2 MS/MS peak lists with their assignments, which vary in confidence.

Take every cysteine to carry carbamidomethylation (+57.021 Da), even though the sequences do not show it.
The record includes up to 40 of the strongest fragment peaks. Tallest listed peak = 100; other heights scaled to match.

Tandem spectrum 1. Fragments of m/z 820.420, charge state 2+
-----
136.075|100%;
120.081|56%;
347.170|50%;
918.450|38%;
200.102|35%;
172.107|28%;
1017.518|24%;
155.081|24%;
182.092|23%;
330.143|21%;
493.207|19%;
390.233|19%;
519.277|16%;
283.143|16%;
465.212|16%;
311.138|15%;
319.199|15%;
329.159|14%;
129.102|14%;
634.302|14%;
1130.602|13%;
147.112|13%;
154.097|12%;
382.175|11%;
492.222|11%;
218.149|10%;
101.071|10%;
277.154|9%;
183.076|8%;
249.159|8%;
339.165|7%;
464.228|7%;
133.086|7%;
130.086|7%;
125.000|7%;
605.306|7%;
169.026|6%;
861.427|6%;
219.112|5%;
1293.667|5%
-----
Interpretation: QAFYLVGNIDEATAK
Match probability: 0.99
Formula: C74H114N18O24
Bonds covered: 12 of 14
Precursor neutral mass: 1638.825 Da
Peaks accounted for: 101.071 = a1; 120.081 = Imm-F; 129.102 = y1-H2O; 130.086 = y1-NH3; 136.075 = Imm-Y; 147.112 = y1; 172.107 = a2; 182.092 = b2-H2O; 183.076 = b2-NH3; 200.102 = b2; 218.149 = y2; 219.112 = AF internal; 249.159 = YL-CO internal; 277.154 = YL internal; 283.143 = FY-CO internal; 311.138 = FY internal; 319.199 = y3; 329.159 = b3-H2O; 330.143 = b3-NH3; 347.170 = b3; 382.175 = AFY internal; 390.233 = y4; 492.222 = b4-H2O; 493.207 = b4-NH3; 519.277 = y5; 605.306 = b5-H2O; 634.302 = y6; 861.427 = y8; 918.450 = y9; 1017.518 = y10; 1130.602 = y11; 1293.667 = y12

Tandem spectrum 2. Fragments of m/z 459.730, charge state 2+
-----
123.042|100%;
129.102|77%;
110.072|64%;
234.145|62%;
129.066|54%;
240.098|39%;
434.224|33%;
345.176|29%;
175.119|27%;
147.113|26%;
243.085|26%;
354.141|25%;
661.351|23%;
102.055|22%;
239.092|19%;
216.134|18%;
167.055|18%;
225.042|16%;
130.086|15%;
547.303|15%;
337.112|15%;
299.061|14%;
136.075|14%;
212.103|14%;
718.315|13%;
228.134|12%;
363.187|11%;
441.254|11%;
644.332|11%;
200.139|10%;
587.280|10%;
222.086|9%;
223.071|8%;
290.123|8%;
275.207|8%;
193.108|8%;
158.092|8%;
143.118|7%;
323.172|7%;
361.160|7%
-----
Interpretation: EQNLAESK
Match probability: 0.50
Not ruled out: EQNIAESK (0.50)
Precursor neutral mass: 917.445 Da
Peaks accounted for under the best match: 102.055 = a1; 129.102 = y1-H2O; 130.086 = y1-NH3; 147.113 = y1; 216.134 = y2-H2O; 234.145 = y2; 240.098 = b2-H2O; 345.176 = y3-H2O; 354.141 = b3-H2O; 363.187 = y3; 434.224 = y4; 547.303 = y5; 661.351 = y6

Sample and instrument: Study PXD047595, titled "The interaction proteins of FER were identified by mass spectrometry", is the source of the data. Species: Arabidopsis thaliana. Sample conditions: genotype: FER-GFP transgenic; treatment: FER-GFP pull-down. The proteins had been digested by trypsin. Setup: Q Exactive Plus, HCD.